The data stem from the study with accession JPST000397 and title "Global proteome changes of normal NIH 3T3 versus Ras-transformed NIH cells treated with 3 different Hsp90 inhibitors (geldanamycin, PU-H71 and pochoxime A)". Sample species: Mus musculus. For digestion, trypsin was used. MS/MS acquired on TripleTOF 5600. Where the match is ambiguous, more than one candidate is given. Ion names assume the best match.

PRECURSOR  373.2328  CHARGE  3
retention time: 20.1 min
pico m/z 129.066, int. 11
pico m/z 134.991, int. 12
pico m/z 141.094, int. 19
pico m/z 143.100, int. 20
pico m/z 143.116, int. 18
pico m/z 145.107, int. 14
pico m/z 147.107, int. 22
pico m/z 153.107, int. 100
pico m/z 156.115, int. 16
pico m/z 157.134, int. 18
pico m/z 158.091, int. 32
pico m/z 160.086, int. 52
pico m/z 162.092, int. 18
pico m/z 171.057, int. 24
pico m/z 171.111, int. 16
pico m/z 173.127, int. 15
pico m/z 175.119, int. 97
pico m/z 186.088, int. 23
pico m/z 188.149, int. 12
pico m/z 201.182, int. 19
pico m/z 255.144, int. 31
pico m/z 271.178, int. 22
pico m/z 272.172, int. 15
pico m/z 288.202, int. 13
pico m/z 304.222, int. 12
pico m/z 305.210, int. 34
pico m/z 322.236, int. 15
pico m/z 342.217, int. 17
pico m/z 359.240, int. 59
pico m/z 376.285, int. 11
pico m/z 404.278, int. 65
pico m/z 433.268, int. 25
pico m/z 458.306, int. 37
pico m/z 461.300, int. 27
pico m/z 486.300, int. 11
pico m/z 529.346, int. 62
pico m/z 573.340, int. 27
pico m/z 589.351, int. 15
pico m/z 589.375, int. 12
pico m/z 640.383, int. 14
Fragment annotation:
| m/z | ion |
|---|---|
| 175.119 | y1 +R |
| 288.202 | y2 +L |
| 359.240 | y3 +A |
| 458.306 | y4 +V |
| 529.346 | y5 +A |
| 404.278 | b1 +[+304.2054]-V |
| 461.300 | b2 +G |
| 589.351 | b3 +Q |
| 158.091 | y1-17 |
| 271.178 | y2-17 |
| 342.217 | y3-17 |
| 640.383 | y6-17 |
| 376.285 | a1 |
| 143.116 | AV-28 internal |
| 171.111 | AV internal |
| 186.088 | GQ internal |
| 305.210 | intact tag |
Proposed peptide: [+304.2054]-VGQAVALR
Conf.: 90%
Mods: an iTRAQ 8-plex tag on the N-terminus; Molecular formula: C42[13C]7H88N15[15N]O13; Share of listed intensity explained: 52%; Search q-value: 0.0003; Source protein: C-terminal-binding protein 1 (Ctbp1, O88712); Residues: 185-192; Neutral mass: 1116.677 Da